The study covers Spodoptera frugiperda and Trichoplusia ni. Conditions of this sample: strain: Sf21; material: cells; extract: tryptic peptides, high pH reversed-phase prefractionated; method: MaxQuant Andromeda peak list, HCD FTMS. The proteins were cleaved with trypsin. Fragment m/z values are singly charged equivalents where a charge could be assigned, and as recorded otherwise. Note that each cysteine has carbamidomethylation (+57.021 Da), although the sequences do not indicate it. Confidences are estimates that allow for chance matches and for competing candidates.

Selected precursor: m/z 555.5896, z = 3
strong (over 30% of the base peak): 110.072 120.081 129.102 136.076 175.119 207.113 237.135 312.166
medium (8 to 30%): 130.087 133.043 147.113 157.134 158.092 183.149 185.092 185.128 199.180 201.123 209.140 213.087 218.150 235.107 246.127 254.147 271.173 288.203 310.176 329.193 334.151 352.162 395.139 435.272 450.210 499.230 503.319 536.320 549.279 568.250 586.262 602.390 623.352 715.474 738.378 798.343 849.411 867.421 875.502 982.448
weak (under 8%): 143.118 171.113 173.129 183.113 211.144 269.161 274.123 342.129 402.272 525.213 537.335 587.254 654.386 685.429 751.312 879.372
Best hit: HVDFSPDEDSTFIR
Estimated probability: 0.99
Other candidates: none
Mods: none; Calculated mass: 1663.7478 Da; Mass error: -0.5 ppm; Specificity: one end was not made by the enzyme; Order taken from the database: H1-V2
Peaks accounted for:
ion	m/z
imm(H)	110.072
y1	175.119
imm(F)	120.081
b2	237.135
y5	623.352
a2	209.140
b5-18	568.250
y6	738.378
b5	586.262
y3	435.272
y7	867.421
y8	982.448
b4	499.230
y2	288.203
b3-18	334.151
y4	536.320
b3	352.162
y7-18	849.411
b7	798.343
y2-17	271.173
y1-17	158.092
internal PDE	342.129